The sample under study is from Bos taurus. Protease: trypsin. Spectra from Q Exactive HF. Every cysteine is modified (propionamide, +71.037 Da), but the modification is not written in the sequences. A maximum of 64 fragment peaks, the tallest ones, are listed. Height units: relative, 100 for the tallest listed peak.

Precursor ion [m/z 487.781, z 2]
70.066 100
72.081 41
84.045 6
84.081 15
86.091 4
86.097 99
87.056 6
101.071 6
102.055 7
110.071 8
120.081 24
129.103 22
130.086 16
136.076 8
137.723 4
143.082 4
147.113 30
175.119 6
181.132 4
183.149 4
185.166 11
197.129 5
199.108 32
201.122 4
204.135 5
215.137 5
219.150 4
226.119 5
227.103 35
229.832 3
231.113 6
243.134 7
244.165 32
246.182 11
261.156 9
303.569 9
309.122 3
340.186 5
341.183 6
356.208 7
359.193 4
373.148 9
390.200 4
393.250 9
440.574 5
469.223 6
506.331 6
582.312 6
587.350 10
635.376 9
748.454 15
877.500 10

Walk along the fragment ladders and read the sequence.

The precursor appears at m/z 487.781 with charge 2+; its neutral mass is 973.547 Da.

y-ion ladder, read starting at the C-terminus, from H2O plus a proton (19.018):
y1 147.113: +128.095 = K
y2 246.182: +99.069 = V
y3 393.250: +147.068 = F
y4 506.331: +113.081 = L/I
y5 635.376: +129.045 = E
y6 748.454: +113.078 = L/I
y7 877.500: +129.046 = E
From the last y ion up to MH+: 97.05 = P

Starting from a proton (1.007), the b series reads from the N-terminus:
b2 227.103: +226.096 = possibly E + P
b3 340.186: +113.083 = L/I
b5 582.312: +242.126 = possibly E + L/I, or K + N
Whole peptide (MH+, less water) minus the last b ion: 374.23 = residues not identified by this step

The peptide that matches is PEIELFVK, with a calculated mass of 973.548 Da. The steps do not tell L from I, so the letters chosen there are not shown by the ladders.

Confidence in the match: 0.99
Peak labels: 147.113: y1 | 246.182: y2 | 393.250: y3 | 506.331: y4 | 635.376: y5 | 748.454: y6 | 877.500: y7 | 227.103: b2 | 340.186: b3 | 582.312: b5 | 129.103: y1-H2O | 130.086: y1-NH3 | 199.108: a2 | 215.137: int(EI-CO) | 243.134: int(EI) | 390.200: int(ELF) | 70.066: imm(P) | 72.081: imm(V) | 84.045: imm(E-H2O) | 84.081: imm(K-NH3) | 86.097: imm(L/I) | 102.055: imm(E) | 120.081: imm(F)